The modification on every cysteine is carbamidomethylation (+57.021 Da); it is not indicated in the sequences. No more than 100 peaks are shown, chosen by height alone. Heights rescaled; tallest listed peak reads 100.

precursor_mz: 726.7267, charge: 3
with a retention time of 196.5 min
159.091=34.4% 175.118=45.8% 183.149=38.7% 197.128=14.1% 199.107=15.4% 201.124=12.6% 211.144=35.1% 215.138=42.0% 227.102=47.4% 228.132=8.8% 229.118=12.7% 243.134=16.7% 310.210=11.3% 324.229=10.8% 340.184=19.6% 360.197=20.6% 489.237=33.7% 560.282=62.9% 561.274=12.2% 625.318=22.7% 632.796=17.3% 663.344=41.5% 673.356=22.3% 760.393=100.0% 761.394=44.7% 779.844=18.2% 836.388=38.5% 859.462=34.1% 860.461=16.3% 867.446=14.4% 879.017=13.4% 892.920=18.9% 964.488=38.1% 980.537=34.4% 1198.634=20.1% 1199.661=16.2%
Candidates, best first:
#1 LEPLVEADIPELVSLAEANR - 0.99
Monoisotopic mass: 2177.1580 Da
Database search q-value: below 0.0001
Protein's organism: Pseudomonas aeruginosa
Measured neutral mass: 2177.158 Da
Order taken from the database: L1-E2, L4-D8, P10-L12, A18-N19
Assignments:
y1 +R	175.118
y3 +AN	360.197
y4 +E	489.237
y5 +A	560.282
y6 +L	673.356
y7 +S	760.393
y8 +V	859.462
y11 +PEL	1198.634
b2 +LE	243.134
b3 +P	340.184
b8	867.446
b9 +I	980.537
a2	215.138
int(PL-CO)	183.149
int(EP-CO)	199.107
int(SL)	201.124
int(PL)	211.144
int(EP)	227.102
int(VE)	229.118
int(PLV)	310.210
int(PLVEAD)	625.318
y7 isotope	761.394
y8 isotope	860.461

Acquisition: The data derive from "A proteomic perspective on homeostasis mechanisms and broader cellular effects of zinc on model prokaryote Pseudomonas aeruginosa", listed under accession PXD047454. Sample organism: Pseudomonas aeruginosa PAO1. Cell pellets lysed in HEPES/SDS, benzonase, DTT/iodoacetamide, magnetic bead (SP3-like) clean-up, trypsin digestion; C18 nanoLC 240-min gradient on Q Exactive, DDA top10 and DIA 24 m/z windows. Sample details: material: cells; medium: M9 minimal medium; time: 16 h (mid-log phase). The digesting enzyme was trypsin. Analysis was carried out on Q Exactive.